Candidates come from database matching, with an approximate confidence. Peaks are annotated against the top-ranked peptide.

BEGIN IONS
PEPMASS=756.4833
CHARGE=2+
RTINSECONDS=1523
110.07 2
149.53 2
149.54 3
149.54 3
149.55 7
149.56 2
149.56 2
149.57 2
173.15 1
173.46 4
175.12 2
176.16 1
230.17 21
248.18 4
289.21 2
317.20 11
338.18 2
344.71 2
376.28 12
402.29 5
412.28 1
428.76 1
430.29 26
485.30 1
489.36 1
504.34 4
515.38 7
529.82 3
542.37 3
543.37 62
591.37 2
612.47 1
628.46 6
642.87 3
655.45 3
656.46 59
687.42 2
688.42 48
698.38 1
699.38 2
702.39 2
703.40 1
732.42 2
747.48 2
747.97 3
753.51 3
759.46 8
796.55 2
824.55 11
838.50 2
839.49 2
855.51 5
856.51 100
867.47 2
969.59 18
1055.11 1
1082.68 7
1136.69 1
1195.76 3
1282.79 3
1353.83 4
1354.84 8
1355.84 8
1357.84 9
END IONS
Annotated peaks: 856.51 -> y6 | 543.37 -> b3 | 656.46 -> b4 | 688.42 -> y4 | 430.29 -> b2 | 230.17 -> tag ion | 969.59 -> y7 | 376.28 -> y1 | 317.20 -> b1 | 824.55 -> b6 | 759.46 -> y5 | 515.38 -> a3 | 1082.68 -> y8 | 628.46 -> a4 | 402.29 -> a2 | 504.34 -> y2 | 1195.76 -> y9 | 747.97 -> p-NH3^2 | 753.51 -> b5 | 591.37 -> y3 | 747.48 -> p-H2O^2 | 839.49 -> y6-NH3 | 289.21 -> a1 | 838.50 -> y6-H2O | 796.55 -> a6 | 1136.69 -> b9 | 428.76 -> y6^2 | 485.30 -> y7^2 | 412.28 -> b2-H2O
Possible peptides: {"[TMT6plex]-SLLLPAPSQK[TMT6plex]": "firm"}
Monoisotopic mass: 1510.9489 Da | Intensity explained: 81% | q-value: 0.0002 | From protein: Golgi-associated RAB2 interactor protein 5B (GARIN5B, Q8N5Q1) | Position in protein: 529-538 | Species: Homo sapiens | Measured neutral mass: 1510.952 Da | Residues whose order the peaks leave open: none

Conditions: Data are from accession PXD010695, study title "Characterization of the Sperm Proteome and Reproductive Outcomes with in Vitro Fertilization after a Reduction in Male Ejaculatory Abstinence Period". The origin of the sample is Homo sapiens. The proteins were cleaved with trypsin. Run on Orbitrap Fusion, fragmented with HCD.